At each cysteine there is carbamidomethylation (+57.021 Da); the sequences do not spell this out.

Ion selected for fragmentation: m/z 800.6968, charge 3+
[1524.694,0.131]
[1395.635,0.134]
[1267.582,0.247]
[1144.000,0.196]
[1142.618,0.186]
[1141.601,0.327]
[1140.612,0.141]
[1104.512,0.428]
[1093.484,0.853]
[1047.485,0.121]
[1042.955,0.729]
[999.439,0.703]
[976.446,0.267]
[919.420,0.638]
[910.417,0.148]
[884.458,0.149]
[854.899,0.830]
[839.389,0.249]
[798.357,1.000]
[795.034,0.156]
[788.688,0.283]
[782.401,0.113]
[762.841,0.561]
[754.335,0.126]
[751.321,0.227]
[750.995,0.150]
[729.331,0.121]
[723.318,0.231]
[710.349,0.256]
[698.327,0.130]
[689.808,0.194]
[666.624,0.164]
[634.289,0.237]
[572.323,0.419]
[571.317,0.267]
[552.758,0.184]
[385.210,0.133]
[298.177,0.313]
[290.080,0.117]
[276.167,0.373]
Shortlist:
  LTTSCELAEQYGAHESFAETR	very high
Mods: only the fixed ones; Chemical formula: C101H154N28O38S; Monoisotopic mass: 2399.0700 Da; Precursor error: -0.6 ppm; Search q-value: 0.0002; From protein: Ribonucleoside-diphosphate reductase (MXAN_5057, Q1D2B1); Species: Myxococcus xanthus; Cleavage: one end was not made by the enzyme
Peak identities: 276.167 is y2 | 290.080 is int. CE | 298.177 is b3-H2O | 385.210 is b4-H2O | 552.758 is y10++ | 634.289 is y11++ | 689.808 is y12-NH3++ | 698.327 is y12++ | 710.349 is y6 | 754.335 is y13-NH3++ | 762.841 is y13++ | 795.034 is prec-NH3+++ | 798.357 is y14++ | 839.389 is y7 | 854.899 is y15++ | 910.417 is y16-H2O++ | 919.420 is y16++ | 976.446 is y8 | 999.439 is y17++ | 1042.955 is y18++ | 1047.485 is y9 | 1093.484 is y19++ | 1104.512 is y10 | 1144.000 is y20++ | 1267.582 is y11 | 1395.635 is y12 | 1524.694 is y13

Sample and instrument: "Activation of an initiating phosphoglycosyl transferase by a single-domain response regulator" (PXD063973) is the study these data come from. The sample material stems from Myxococcus xanthus DK 1622. Experimental condition: strain: DK1622 background; material: cells. Proteins were proteolysed with trypsin. Acquired on Orbitrap Exploris 480 with HCD.